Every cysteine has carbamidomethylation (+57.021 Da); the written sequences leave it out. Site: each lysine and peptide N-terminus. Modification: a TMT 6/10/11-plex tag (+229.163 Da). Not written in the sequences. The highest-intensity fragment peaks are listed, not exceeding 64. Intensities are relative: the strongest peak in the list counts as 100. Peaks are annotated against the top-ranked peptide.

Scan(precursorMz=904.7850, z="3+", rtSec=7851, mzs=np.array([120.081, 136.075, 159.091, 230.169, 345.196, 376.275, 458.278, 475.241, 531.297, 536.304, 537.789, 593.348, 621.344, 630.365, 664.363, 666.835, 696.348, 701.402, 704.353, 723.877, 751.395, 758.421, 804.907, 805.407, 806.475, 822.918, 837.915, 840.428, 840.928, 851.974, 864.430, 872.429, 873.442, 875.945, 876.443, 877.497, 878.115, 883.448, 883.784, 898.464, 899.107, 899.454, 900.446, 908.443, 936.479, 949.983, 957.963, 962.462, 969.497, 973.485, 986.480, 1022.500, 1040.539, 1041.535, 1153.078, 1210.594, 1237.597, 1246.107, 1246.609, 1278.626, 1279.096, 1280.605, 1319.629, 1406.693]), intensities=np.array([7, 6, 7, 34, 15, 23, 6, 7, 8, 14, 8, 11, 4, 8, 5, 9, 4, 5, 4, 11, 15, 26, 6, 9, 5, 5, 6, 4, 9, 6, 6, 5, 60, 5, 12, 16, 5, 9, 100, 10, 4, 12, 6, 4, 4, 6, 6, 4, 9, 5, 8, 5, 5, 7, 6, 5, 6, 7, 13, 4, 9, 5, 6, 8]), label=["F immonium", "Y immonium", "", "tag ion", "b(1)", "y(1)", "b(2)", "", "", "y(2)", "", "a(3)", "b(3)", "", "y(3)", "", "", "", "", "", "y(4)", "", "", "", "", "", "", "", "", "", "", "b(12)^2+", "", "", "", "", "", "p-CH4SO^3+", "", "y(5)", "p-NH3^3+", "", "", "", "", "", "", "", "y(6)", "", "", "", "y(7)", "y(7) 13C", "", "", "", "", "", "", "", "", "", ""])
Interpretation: DLYM(ox)VRDEELYAAFSQCK (very high, 99%)
Modifications: oxidation on M4
Elemental formula: C114[13C]8H188N26[15N]2O37S2
Monoisotopic mass: 2711.3341 Da
Bonds covered: 10 of 17
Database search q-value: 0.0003
Protein: Amidohydrolase-related domain-containing protein (DPYS, A0ABI7YJM2)
Residues: 166-183
Measured neutral mass: 2711.333 Da
Residues the ladder does not order: M4-Y11

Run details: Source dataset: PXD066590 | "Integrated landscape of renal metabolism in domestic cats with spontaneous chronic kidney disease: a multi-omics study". Sample origin: Felis catus. Experimental condition: material: kidney cortex. Proteins were cut into peptides with trypsin. The peptides were measured on Orbitrap Fusion Lumos.